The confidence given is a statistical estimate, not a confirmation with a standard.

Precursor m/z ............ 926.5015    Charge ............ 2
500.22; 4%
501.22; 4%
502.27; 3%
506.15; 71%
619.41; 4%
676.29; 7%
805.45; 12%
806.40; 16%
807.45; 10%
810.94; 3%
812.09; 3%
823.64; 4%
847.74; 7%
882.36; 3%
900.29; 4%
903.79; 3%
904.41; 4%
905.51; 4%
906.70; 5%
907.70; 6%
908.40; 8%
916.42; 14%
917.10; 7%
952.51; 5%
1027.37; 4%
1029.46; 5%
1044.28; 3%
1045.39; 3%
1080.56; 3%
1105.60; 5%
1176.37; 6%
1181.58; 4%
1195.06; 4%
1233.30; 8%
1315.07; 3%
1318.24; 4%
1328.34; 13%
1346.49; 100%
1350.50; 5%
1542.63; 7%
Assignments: 506.15 -> y4 | 619.41 -> y5 | 676.29 -> y6 | 805.45 -> y7-H2O | 806.40 -> y7-NH3 | 807.45 -> y7-NH3 isotope | 882.36 -> b8-H2O | 900.29 -> b8 | 952.51 -> y8 | 1029.46 -> b9 | 1080.56 -> y9 | 1176.37 -> b10 | 1181.58 -> y10 | 1233.30 -> b11 | 1328.34 -> b12-H2O | 1346.49 -> b12 | 1542.63 -> b14
Candidate: MALELLTQEFGIPVER[Label:13C(6)], 99%
Modified residues: a heavy SILAC label on R16
Formula: C77[13C]6H136N20O25S
Explained intensity: 71%
Protein match: Alanine--tRNA ligase, cytoplasmic (Aars1, Q8BGQ7)
Precursor neutral mass: 1850.988 Da
Order taken from the database: M1-L6, P13-V14, E15-R16

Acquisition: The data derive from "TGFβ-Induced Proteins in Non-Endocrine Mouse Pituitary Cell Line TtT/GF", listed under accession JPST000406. Species: Mus musculus. Sample conditions: strain: TtT/GF; material: cultured cells; silac mix: vehicle (light) and TGFβ (heavy); fraction: fraction 3. Digestion protease: trypsin. Spectra were acquired on LTQ Orbitrap. Fragment masses are of low resolution, good to about 0.5 m/z.